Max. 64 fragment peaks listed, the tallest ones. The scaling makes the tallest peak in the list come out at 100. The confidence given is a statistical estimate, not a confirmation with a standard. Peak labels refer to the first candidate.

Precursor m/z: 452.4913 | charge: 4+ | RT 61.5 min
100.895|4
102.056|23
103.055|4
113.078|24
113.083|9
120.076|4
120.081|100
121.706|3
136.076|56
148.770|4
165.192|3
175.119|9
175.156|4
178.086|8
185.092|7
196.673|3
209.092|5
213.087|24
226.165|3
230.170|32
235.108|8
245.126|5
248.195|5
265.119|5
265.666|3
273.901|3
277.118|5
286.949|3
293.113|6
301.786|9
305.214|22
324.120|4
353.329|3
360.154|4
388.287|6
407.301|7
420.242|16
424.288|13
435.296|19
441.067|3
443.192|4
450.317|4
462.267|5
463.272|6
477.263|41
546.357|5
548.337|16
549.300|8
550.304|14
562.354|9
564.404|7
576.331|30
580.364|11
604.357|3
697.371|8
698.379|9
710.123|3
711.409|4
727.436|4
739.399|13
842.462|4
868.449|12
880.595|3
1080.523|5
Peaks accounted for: 226.165 -> y1^2; 580.364 -> y2; 727.436 -> y3; 842.462 -> y4; 420.242 -> b1; 477.263 -> b2; 576.331 -> b3; 739.399 -> b4; 868.449 -> b5; 1080.523 -> b7; 562.354 -> y2-H2O; 548.337 -> a3; 185.092 -> internal-PD-CO; 213.087 -> internal-PD; 265.119 -> internal-YE-CO; 277.118 -> internal-FE; 293.113 -> internal-YE; 360.154 -> internal-PDF; 102.056 -> imm E; 120.081 -> imm F; 136.076 -> imm Y; 305.214 -> tag ion
ID: (tmtpro)-DGVYEPDFEK(tmtpro)
Confidence in the match: 99%
PTMs: a TMTpro tag on the N-terminus and a TMTpro tag on K10; Elemental formula: C70[13C]14H125N13[15N]4O26; Calculated mass: 1805.9333 Da; Mass error: +1.6 ppm; Matched intensity: 59%; Cleavages seen: 9 of 9

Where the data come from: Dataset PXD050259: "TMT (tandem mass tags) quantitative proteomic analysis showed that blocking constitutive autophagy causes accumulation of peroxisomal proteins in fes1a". Source species: Arabidopsis thaliana. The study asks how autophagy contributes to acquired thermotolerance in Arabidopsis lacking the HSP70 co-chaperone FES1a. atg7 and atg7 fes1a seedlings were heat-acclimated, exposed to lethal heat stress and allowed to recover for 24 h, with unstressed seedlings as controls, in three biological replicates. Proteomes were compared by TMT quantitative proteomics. Enzyme: trypsin. MS instrument: Q Exactive HF | fragmentation: HCD.